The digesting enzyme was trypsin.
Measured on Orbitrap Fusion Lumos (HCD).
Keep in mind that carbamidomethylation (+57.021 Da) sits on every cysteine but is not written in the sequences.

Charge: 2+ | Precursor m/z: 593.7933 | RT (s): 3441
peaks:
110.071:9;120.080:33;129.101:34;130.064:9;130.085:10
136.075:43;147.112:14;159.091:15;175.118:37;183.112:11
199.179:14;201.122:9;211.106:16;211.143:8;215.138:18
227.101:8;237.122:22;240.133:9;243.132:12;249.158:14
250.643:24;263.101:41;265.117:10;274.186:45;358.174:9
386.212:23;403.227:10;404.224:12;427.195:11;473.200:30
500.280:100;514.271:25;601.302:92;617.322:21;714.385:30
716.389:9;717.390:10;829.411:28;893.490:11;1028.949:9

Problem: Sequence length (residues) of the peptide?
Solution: Its length is 11 residues.

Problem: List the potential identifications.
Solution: (-17.03)-QVFDLSQGGPR (high, 99%)

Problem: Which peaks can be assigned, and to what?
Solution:
y(1) 175.118
y(4) 386.212
y(5) 514.271
y(6) 601.302
y(7) 714.385
y(8) 829.411
b(2) 211.106
b(3) 358.174
b(4) 473.200
a(2) 183.112
immonium F 120.080